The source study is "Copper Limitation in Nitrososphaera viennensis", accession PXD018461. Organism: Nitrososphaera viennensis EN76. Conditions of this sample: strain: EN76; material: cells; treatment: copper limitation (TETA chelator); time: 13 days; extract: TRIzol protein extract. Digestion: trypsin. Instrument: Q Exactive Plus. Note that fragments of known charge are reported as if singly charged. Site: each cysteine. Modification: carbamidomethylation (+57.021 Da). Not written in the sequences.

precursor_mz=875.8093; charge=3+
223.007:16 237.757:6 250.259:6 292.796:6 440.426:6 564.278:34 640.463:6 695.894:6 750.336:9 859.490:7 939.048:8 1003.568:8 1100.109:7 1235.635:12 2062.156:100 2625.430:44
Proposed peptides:
#1 [Gln->pyro-Glu]-QTTIHGEASTLLPFIYAALAAAARR - toss-up
Fragment ions: [(564.278, "b5"), (695.894, "y13^2"), (750.336, "b7"), (1100.109, "y21^2"), (1235.635, "b12"), (2062.156, "y20"), (2625.430, "precursor")]